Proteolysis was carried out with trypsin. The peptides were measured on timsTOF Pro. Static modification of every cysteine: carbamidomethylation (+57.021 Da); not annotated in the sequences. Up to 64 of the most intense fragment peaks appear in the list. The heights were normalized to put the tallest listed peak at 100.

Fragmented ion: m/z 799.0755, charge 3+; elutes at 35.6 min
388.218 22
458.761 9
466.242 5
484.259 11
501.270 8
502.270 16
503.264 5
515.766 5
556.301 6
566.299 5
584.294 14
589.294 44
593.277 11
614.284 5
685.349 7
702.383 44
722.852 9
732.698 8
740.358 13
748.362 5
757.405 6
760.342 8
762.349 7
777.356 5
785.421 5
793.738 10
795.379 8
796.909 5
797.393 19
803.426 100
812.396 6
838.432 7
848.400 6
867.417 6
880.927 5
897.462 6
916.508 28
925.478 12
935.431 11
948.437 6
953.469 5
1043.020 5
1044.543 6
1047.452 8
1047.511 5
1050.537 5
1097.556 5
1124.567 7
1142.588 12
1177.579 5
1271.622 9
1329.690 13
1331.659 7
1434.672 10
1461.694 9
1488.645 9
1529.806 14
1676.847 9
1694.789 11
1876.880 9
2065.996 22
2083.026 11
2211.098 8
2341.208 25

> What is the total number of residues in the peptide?
Its length is 23 residues.

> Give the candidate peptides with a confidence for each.
ALQSTTTYSIGNNQLTLSNPSGK 99%

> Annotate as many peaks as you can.
- y4, 388.22
- y9++, 458.76
- y5-H2O, 484.26
- b5, 501.27
- y5, 502.27
- b6-H2O, 584.29
- y6, 589.29
- b7-H2O, 685.35
- y7, 702.38
- y8-H2O, 785.42
- y8, 803.43
- y16-NH3++, 838.43
- b8-H2O, 848.40
- y17++, 897.46
- y9, 916.51
- b9-H2O, 935.43
- b9, 953.47
- y21-NH3++, 1097.56
- y13, 1329.69
- b14-H2O, 1461.69
- y15, 1529.81
- b16-NH3, 1676.85
- y20-NH3, 2066.00
- y20, 2083.03
- y21, 2211.10

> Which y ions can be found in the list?
y4, y5, y6, y7, y8, y9, y13, y15, y17, y20 and y21.

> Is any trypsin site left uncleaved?
None were missed.